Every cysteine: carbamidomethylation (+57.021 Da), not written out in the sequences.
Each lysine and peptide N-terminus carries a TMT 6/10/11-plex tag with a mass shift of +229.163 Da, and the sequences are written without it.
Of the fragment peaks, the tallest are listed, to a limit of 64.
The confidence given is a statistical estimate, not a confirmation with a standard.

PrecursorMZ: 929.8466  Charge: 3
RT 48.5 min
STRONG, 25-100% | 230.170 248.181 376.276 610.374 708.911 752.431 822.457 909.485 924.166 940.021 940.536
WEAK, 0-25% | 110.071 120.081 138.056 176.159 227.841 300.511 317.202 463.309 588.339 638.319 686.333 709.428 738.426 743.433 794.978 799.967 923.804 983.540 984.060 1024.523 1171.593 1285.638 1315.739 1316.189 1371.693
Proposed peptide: SLQEMKLQSLFDSPDFSK (99%)
Modified residues: only the fixed ones; Chemical formula: C117[13C]12H206N25[15N]3O37S; Species: Homo sapiens; Precursor neutral mass: 2786.518 Da; Residues the ladder does not order: L2-K6, L7-Q8, P14-D15
Marked peaks: 230.170: intact tag | 909.485: y6 | 940.021: b12(2+) | 610.374: y3 | 376.276: y1 | 822.457: y5 | 924.166: p-NH3(3+) | 708.911: b8(2+) | 752.431: b9(2+) | 120.081: immonium F | 1171.593: y8 | 1024.523: y7 | 1371.693: y10 | 983.540: b13(2+) | 317.202: b1 | 588.339: b6(2+) | 743.433: b9-H2O(2+) | 463.309: y2 | 799.967: b10-H2O(2+)

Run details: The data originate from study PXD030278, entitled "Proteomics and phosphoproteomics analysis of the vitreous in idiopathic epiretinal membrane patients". The analysed material came from Homo sapiens. The study characterizes the vitreous proteome and phosphoproteome of patients with idiopathic epiretinal membrane, compared with patients with idiopathic macular hole as controls, to find fibrosis-related biomarkers and therapeutic targets. Samples were TMT-labelled and pooled, with parallel reaction monitoring used for verification. Sample conditions: material: vitreous humor. Peptides were produced with trypsin as the protease. Instrument used: Orbitrap Exploris 480. Fragmentation used: HCD.